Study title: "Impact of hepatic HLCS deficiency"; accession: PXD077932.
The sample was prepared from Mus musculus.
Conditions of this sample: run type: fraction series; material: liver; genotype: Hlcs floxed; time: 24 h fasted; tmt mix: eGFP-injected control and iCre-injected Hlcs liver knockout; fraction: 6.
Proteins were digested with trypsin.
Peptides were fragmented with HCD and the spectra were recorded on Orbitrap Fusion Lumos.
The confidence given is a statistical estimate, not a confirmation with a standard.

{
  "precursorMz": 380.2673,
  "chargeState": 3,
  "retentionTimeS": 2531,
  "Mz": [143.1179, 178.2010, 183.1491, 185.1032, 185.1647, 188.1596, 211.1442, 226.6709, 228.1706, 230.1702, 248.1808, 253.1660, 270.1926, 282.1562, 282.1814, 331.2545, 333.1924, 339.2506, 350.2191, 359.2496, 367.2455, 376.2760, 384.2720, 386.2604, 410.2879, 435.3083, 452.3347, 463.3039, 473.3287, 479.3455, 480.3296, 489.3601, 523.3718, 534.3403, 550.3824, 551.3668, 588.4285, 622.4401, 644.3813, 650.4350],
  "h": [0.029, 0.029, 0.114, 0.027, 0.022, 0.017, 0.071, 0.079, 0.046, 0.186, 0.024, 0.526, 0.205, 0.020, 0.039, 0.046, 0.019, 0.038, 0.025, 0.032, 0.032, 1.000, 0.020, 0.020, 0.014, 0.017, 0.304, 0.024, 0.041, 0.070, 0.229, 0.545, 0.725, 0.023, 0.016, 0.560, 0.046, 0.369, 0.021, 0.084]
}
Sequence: LRPIAVIK[+229.1629]
Conf.: almost certain
PTMs: a TMT 6/10/11-plex tag on K8; Molecular formula: C51[13C]4H100N13[15N]O11; Calculated mass: 1137.7801 Da; Intensity explained: 90%; Bond coverage: 6 of 7; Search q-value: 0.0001; Protein match: RNA-splicing ligase RtcB homolog (Rtcb, Q99LF4); Protein positions: 497-504; Taxon: Mus musculus; Observed mass: 1137.780 Da; Order taken from the database: L1-R2
Peak labels:
183.15,internal PI-CO
211.14,internal PI
230.17,whole tag
253.17,b2-NH3
270.19,b2
282.18,internal PIA
339.25,a3
350.22,b3-NH3
359.25,y1-NH3
367.25,b3
376.28,y1
435.31,y6²⁺
452.33,a4
463.30,b4-NH3
480.33,b4
489.36,y2
523.37,a5
534.34,b5-NH3
551.37,b5
588.43,y3
622.44,a6
650.44,b6